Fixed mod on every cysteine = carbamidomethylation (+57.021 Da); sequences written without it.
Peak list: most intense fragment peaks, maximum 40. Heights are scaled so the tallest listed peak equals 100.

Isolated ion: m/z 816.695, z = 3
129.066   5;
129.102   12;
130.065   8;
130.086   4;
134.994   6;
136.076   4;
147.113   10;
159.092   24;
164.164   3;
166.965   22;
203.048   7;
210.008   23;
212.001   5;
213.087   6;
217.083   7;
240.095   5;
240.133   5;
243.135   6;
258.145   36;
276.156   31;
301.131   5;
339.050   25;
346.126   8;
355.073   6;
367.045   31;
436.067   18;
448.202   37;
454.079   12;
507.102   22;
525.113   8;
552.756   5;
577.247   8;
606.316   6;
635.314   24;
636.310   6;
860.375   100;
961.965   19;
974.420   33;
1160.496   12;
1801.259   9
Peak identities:
129.102	y1-H2O
130.086	y1-NH3
147.113	y1
159.092	Imm-W
217.083	internal ES
243.135	internal LE
258.145	y2-H2O
276.156	y2
301.131	internal WN
346.126	internal ESE
448.202	y4
577.247	y5
860.375	y7
974.420	y8
1160.496	y9
Proposed peptides: {"(+42.01)-GREQSTLESEEWNPWEGDEK": "90%"}
Modifications: acetylation on the N-terminus | Theoretical neutral mass: 2447.0513 Da | Matched intensity: 54% | Organism: Homo sapiens | Precursor neutral mass: 2447.063 Da | Order not fixed by the main ion series: G1-E11, P14-W15, G17-D18

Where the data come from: The sample analysed here came from Homo sapiens. The digesting enzyme was trypsin. Peptide fragmentation: HCD.